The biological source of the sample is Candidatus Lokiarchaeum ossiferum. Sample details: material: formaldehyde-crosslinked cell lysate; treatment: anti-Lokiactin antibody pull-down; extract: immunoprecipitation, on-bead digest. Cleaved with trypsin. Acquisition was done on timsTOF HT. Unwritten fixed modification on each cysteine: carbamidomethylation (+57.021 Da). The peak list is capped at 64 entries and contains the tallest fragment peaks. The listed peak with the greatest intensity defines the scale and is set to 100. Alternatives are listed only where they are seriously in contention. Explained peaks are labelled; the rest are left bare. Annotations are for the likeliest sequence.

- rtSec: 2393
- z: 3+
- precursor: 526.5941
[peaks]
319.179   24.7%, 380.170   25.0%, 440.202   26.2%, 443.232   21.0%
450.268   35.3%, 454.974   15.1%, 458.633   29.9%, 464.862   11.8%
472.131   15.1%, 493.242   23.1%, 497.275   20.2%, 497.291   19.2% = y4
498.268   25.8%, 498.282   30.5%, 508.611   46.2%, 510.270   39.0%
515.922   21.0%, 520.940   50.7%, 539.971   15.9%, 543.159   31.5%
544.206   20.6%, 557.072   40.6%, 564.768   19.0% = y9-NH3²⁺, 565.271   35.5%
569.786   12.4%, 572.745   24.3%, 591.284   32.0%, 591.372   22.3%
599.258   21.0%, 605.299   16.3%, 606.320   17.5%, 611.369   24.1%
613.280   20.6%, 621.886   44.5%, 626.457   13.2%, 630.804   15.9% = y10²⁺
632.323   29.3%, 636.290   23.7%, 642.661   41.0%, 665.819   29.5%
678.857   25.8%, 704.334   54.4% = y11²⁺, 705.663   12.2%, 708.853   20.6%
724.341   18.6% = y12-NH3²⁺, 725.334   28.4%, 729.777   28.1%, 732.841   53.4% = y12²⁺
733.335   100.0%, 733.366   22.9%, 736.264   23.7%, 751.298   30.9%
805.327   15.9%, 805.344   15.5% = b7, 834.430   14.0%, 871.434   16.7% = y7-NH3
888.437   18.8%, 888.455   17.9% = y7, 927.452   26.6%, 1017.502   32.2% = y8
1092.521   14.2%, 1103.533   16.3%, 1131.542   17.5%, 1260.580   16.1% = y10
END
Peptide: IGFDQEDYLNVHK, very high
PTMs: none | Monoisotopic mass: 1576.7522 Da | Precursor mass error: +5.3 ppm | Protein match: Condensation domain-containing protein (NEF87_000645, A0ABY6HLV5) | Taxon: Candidatus Lokiarchaeum